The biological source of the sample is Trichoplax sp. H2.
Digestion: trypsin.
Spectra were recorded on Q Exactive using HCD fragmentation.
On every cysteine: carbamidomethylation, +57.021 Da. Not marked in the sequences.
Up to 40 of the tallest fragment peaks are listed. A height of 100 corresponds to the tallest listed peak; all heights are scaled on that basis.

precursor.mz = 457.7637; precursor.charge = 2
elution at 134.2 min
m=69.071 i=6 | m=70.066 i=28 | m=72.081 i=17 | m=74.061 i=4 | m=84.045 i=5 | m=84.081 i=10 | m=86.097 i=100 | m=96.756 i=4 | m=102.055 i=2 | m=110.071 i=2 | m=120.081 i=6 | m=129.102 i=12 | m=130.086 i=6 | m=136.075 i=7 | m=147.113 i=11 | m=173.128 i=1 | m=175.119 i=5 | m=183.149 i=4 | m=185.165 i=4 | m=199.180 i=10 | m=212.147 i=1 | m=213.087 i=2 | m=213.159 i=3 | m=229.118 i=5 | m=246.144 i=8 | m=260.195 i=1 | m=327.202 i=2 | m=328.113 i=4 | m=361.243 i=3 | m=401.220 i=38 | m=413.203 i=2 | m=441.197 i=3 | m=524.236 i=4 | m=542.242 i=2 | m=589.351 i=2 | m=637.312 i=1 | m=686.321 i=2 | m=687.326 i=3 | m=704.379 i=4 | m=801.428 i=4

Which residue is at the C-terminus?
K (lysine).

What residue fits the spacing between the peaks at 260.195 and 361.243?
The spacing of 101.048 matches threonine (T), whose residue mass is 101.048.

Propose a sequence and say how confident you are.
IPDDITIK [0.99]

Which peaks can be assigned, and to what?
ion	m/z
immonium P	70.07
immonium T	74.06
immonium K-NH3	84.08
immonium L/I	86.10
y1-H2O	129.10
y1-NH3	130.09
y1	147.11
a2	183.15
PD internal	213.09
DI internal	229.12
y2	260.20
PDD internal	328.11
y3	361.24
y7 2+	401.22
a4	413.20
b4	441.20
PDDIT internal	542.24
y5	589.35
b6-H2O	637.31
y6	704.38
y7	801.43

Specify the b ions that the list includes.
b4.